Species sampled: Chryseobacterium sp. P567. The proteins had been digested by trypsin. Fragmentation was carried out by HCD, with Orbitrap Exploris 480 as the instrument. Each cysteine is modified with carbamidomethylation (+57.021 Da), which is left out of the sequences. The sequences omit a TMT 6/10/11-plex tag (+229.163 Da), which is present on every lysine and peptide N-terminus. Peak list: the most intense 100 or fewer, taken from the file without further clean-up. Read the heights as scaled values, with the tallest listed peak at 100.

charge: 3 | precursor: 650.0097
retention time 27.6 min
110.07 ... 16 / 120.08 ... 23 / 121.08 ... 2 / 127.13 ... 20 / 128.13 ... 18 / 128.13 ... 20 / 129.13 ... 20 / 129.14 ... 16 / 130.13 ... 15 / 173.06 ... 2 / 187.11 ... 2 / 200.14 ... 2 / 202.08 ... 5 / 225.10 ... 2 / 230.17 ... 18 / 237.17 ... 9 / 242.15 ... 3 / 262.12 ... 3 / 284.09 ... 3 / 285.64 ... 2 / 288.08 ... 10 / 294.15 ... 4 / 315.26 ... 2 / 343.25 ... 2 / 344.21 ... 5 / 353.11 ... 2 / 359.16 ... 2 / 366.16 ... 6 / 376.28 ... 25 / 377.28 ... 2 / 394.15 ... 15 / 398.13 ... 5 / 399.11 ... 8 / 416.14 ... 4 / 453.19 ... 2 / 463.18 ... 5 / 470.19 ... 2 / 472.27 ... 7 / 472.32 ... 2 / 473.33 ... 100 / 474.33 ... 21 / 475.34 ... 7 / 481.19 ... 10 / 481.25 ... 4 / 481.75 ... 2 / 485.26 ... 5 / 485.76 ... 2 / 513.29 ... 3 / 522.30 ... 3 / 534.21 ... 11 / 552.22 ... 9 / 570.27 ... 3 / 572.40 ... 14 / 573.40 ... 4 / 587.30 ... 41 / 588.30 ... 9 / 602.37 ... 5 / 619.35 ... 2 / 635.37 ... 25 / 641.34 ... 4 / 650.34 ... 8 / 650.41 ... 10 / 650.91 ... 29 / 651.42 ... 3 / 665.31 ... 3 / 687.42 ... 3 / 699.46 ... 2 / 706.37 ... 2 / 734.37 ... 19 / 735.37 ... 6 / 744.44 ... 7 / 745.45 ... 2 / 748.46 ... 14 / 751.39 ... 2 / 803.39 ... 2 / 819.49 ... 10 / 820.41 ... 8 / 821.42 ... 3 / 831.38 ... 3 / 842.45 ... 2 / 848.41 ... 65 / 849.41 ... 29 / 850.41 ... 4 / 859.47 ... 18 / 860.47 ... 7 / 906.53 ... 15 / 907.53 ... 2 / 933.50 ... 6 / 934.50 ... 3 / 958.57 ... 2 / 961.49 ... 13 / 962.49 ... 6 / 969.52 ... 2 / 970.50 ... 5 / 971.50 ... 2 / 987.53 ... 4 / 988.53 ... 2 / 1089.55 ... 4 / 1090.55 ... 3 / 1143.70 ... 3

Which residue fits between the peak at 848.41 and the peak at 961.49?
Gap 113.08: leucine or isoleucine (L/I), residue mass 113.08.

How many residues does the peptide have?
13 residues.

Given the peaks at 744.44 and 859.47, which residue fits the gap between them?
Here the gap is 115.03, a match for asparagine (N) with deamidation with its residue mass of 115.03.

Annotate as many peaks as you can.
376.28 [y1 +K], 473.33 [y2 +P], 237.17 [y2++], 572.40 [y3 +V], 687.42 [y4 +D], 744.44 [y5 +G], 859.47 [y6 +N(+0.98)], 987.53 [y7 +Q], 344.21 [b1 +N], 472.27 [b2 +Q], 587.30 [b3 +D], 734.37 [b4 +F], 848.41 [b5 +N], 961.49 [b6 +I], 1089.55 [b7 +Q], 842.45 [y6-NH3], 969.52 [y7-H2O], 970.50 [y7-NH3], 485.26 [y7-H2O++], 570.27 [b3-NH3], 831.38 [b5-NH3], 706.37 [a4], 820.41 [a5], 933.50 [a6], 173.06 [internal N(+0.98)G], 242.15 [internal IQ], 262.12 [internal FN], 288.08 [internal N(+0.98)GD], 416.14 [internal QN(+0.98)GD], 120.08 [imm(F)], 230.17 [cleaved tag], 127.13 [reporter], 128.13 [reporter], 128.13 [reporter], 129.13 [reporter], 129.14 [reporter], 130.13 [reporter], 121.08 [imm(F) isotope], 377.28 [y1 isotope], 474.33 [y2 isotope], 485.76 [y7-H2O++ isotope], 573.40 [y3 isotope], 588.30 [b3 isotope], 735.37 [b4 isotope], 745.45 [y5 isotope], 821.42 [a5 isotope], 849.41 [b5 isotope], 850.41 [b5 2nd isotope], 860.47 [y6 isotope], 934.50 [a6 isotope], 962.49 [b6 isotope], 971.50 [y7-NH3 isotope], 988.53 [y7 isotope], 1090.55 [b7 isotope]

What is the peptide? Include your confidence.
NQDFNIQN(+0.98)GDVPK, secure